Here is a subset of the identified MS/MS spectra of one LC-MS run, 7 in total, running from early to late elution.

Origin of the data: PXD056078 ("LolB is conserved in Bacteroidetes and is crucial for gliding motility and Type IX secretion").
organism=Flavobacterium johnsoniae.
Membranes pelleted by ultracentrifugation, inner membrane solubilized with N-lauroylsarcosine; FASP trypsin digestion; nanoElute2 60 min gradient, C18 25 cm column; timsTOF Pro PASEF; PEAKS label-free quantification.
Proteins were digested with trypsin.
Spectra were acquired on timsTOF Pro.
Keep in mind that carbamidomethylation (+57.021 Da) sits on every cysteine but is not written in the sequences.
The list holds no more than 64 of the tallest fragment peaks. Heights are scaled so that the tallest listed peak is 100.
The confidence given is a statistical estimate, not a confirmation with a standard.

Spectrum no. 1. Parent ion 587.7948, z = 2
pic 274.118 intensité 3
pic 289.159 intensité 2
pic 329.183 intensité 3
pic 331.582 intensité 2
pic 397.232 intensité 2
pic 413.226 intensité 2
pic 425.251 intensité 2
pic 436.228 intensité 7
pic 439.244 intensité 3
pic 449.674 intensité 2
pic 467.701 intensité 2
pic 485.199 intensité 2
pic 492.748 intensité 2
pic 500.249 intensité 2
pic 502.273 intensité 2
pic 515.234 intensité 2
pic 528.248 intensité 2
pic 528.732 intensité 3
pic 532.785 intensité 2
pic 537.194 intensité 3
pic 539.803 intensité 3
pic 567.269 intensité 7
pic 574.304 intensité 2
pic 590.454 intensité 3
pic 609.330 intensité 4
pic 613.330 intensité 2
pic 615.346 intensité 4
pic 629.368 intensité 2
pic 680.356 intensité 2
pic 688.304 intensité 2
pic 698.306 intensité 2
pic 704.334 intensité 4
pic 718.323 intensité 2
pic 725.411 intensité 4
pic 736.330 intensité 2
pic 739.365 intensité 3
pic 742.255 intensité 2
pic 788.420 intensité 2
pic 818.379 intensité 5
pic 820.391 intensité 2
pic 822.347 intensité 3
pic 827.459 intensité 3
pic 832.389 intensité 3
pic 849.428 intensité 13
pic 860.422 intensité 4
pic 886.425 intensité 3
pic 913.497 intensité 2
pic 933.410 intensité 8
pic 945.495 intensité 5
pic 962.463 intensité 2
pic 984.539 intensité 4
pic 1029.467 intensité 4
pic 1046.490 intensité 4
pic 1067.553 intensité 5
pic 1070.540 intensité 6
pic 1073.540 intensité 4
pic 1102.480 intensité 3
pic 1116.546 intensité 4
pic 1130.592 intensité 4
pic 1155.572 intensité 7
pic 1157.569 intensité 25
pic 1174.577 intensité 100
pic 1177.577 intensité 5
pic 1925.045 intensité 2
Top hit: KLDNHMFGGR 90%
Mods: none
Chemical formula: C50H79N17O14S
Theoretical neutral mass: 1173.5713 Da
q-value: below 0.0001
Fragment assignments:
- y3, 289.159
- y4, 436.228
- y9-NH3^2, 515.234
- y5, 567.269
- y6, 704.334
- b6, 739.365
- y7, 818.379
- b7, 886.425
- y8, 933.410
- y9-NH3, 1029.467
- y9, 1046.490

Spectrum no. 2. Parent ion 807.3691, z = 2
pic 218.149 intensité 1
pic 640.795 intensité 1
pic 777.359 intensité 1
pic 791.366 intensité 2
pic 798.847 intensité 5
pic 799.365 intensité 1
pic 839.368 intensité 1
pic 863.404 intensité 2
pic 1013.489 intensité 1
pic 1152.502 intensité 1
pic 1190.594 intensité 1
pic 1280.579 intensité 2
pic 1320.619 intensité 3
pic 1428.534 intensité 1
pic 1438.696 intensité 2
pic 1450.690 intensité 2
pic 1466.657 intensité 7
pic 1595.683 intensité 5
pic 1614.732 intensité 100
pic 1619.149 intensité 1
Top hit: YMEKEAANTNKWE 90%
Mods: none
Chemical formula: C70H104N18O24S
Theoretical neutral mass: 1612.7192 Da
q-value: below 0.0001
Fragment assignments:
- b11^2, 640.795
- y6, 791.366
- prec-NH3^2, 798.847
- b10, 1152.502
- y10, 1190.594
- b11, 1280.579
- y12, 1450.690
- b12, 1466.657

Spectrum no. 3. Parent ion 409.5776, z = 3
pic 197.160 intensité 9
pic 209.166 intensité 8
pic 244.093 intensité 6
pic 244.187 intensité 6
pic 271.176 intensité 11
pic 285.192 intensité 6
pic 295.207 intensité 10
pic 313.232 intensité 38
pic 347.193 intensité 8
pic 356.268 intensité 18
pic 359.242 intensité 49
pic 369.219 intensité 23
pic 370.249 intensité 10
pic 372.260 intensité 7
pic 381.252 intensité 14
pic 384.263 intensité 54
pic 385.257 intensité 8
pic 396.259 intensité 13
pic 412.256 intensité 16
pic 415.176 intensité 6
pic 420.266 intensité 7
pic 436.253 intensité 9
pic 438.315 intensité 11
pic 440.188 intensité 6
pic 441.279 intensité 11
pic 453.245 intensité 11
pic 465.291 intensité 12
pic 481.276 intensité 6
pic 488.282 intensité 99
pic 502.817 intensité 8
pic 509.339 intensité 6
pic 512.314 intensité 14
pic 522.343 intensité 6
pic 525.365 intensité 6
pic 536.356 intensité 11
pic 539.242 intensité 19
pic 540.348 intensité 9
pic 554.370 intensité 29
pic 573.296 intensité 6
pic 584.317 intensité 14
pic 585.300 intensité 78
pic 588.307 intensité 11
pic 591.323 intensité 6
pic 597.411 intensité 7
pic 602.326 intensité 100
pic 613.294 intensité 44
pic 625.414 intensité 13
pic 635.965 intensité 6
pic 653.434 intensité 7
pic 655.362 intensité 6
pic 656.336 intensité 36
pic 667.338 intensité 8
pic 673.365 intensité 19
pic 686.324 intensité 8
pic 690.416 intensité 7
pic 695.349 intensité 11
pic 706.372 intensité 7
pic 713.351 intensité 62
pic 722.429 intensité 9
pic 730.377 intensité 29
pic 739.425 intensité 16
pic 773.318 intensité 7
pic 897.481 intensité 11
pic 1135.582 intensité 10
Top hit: KALAIGANEAIR 99%
Mods: none
Chemical formula: C53H95N17O16
Theoretical neutral mass: 1225.7143 Da
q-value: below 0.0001
Fragment assignments:
- int. NE, 244.093
- y2-NH3, 271.176
- b3-H2O, 295.207
- a4, 356.268
- y3, 359.242
- b4, 384.263
- y4, 488.282
- b6-H2O, 536.356
- b6, 554.370
- y5-H2O, 584.317
- y5-NH3, 585.300
- a7, 597.411
- y5, 602.326
- b7, 625.414
- y6-H2O, 655.362
- y6-NH3, 656.336
- y6, 673.365
- y7-NH3, 713.351
- b8-NH3, 722.429
- y7, 730.377
- y9-NH3, 897.481

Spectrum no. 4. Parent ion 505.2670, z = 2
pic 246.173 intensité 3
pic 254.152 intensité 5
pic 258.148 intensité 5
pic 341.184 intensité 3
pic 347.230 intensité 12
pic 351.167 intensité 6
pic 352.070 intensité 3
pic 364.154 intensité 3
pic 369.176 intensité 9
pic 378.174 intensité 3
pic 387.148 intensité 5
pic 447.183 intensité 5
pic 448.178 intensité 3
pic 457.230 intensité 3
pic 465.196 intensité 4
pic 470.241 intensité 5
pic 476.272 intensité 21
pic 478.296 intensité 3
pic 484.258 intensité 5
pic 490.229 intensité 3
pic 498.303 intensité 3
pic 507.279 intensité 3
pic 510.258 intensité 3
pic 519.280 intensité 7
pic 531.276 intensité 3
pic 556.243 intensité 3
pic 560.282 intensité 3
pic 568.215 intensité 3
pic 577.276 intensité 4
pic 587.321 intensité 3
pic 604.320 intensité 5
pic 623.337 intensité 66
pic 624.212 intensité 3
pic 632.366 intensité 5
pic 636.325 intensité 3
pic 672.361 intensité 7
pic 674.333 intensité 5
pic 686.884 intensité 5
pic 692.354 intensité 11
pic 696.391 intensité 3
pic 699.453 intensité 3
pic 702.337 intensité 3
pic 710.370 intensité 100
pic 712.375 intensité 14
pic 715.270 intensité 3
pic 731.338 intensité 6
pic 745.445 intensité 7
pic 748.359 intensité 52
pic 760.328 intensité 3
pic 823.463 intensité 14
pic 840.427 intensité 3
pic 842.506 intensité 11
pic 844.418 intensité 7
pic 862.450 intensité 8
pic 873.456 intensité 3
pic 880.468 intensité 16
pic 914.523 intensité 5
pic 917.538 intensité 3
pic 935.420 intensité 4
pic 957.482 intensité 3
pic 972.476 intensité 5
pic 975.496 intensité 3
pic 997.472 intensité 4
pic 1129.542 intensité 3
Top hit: EGLSFETVK 99%
Mods: none
Chemical formula: C45H72N10O16
Theoretical neutral mass: 1008.5128 Da
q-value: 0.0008
Protein match: Peptidyl-tRNA hydrolase (pth, A0A1M5HD77)
Protein positions: 93-101
Protein's organism: Flavobacterium johnsoniae
Fragment assignments:
- y3, 347.230
- b4-H2O, 369.176
- int. SFET, 465.196
- y4, 476.272
- y5, 623.337
- y6-H2O, 692.354
- y6, 710.370
- y7, 823.463
- y8-H2O, 862.450
- y8, 880.468

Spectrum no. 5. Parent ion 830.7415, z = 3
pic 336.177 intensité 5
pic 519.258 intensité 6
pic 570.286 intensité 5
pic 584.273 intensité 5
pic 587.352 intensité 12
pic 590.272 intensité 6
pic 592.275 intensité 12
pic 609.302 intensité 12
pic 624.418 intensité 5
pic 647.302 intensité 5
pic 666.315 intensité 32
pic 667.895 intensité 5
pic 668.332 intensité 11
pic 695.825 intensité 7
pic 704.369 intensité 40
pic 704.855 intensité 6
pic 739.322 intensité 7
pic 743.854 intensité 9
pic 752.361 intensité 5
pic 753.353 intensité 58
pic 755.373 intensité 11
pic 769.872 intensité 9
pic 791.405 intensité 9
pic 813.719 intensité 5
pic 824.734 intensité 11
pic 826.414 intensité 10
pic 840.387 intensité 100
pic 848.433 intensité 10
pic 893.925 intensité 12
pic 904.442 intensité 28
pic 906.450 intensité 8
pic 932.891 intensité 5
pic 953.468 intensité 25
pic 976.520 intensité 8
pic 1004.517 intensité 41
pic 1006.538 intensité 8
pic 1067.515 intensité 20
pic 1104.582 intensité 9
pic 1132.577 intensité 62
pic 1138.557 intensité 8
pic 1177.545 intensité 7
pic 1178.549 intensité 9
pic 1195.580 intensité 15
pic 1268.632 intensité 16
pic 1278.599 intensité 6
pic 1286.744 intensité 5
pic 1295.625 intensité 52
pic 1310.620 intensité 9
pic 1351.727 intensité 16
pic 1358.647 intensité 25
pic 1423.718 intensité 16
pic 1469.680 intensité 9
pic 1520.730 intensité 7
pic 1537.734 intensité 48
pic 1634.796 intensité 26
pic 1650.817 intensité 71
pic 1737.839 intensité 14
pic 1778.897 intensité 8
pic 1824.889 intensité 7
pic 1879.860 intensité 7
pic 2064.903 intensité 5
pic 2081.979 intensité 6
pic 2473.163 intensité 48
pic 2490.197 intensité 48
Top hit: KNANYISGGVQYGANLSSGSNNFK 99%
Mods: none
Chemical formula: C107H164N32O37
Theoretical neutral mass: 2489.1935 Da
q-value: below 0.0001
Protein match: Iron complex outermembrane recepter protein (SAMN05444388_101451, A0A1M5GK54)
Protein positions: 178-201
Protein's organism: Flavobacterium johnsoniae
Fragment assignments:
- y5-NH3, 592.275
- y5, 609.302
- y6, 666.315
- b13-NH3^2, 668.332
- b6, 704.369
- y14^2, 743.854
- y7, 753.353
- b7, 791.405
- prec-H2O^3, 824.734
- y8, 840.387
- b8, 848.433
- y18^2, 893.925
- b18-NH3^2, 904.442
- y9, 953.468
- a10, 976.520
- b10, 1004.517
- y10, 1067.515
- a11, 1104.582
- b11, 1132.577
- y11, 1138.557
- y12-H2O, 1177.545
- y12-NH3, 1178.549
- y12, 1195.580
- b12-NH3, 1278.599
- b12, 1295.625
- y13, 1358.647
- b14, 1423.718
- y14-NH3, 1469.680
- b15-NH3, 1520.730
- b15, 1537.734
- b16, 1650.817
- b17, 1737.839
- b18, 1824.889
- prec, 2490.197

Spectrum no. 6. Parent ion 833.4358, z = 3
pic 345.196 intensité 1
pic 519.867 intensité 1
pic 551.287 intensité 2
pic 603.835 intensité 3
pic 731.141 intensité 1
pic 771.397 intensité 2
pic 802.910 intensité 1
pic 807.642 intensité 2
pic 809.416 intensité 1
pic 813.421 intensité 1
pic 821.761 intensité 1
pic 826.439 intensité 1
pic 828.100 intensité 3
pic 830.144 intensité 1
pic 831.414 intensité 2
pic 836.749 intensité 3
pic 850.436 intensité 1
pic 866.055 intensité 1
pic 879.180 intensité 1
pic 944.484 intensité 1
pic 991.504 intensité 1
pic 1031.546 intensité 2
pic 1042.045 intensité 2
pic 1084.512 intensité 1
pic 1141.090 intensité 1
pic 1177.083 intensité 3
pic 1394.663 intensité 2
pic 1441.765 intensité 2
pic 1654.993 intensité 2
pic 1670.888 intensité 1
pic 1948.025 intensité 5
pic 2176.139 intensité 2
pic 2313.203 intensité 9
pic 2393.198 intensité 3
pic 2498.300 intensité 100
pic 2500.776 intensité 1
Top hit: SVHNLTNKPLTSFDLNAETPTAK 90%
Mods: none
Chemical formula: C109H176N30O37
Theoretical neutral mass: 2497.2813 Da
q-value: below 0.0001
Protein match: Cell division protein FtsZ (ftsZ, A5FIX1)
Protein positions: 351-373
Protein's organism: Flavobacterium johnsoniae
Fragment assignments:
- b5, 551.287
- y21^3, 771.397
- y15^2, 802.910
- y8-H2O, 813.421
- y8, 831.414
- b18^2, 991.504
- b19^2, 1042.045
- b21^2, 1141.090
- y13, 1394.663
- y18, 1948.025
- prec, 2498.300

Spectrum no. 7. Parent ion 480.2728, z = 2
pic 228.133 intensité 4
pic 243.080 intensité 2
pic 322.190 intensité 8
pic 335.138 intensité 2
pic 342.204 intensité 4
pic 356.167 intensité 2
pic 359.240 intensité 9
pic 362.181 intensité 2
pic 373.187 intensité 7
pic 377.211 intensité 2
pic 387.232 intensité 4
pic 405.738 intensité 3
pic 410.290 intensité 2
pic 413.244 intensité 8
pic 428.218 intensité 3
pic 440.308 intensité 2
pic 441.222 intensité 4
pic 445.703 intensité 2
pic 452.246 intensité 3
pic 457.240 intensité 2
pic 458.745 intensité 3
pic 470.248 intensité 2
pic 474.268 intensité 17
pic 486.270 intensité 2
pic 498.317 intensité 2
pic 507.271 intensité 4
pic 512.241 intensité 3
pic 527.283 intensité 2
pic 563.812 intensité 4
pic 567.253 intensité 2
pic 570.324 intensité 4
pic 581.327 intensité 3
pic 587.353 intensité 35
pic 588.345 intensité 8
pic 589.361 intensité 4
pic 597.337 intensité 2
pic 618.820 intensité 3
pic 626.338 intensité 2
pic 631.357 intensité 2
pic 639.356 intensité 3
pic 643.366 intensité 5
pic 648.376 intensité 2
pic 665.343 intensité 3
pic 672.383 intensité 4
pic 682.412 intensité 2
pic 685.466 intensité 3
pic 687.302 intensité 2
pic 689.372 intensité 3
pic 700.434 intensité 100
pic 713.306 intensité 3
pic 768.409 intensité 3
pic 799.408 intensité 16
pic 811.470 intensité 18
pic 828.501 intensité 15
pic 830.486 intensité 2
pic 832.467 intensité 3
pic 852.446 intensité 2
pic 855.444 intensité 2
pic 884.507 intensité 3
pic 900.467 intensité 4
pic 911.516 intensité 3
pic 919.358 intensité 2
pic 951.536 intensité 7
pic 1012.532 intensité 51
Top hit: MQIIDAIR 99%
Mods: none
Chemical formula: C41H74N12O12S
Theoretical neutral mass: 958.5270 Da
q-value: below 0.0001
Fragment assignments:
- b2-NH3, 243.080
- y6-NH3^2, 342.204
- b3-NH3, 356.167
- y3, 359.240
- b3, 373.187
- y7-H2O^2, 405.738
- y4-NH3, 457.240
- y4, 474.268
- b4, 486.270
- y5-NH3, 570.324
- y5, 587.353
- y6-H2O, 682.412
- y6, 700.434
- b7-NH3, 768.409
- y7-NH3, 811.470
- y7, 828.501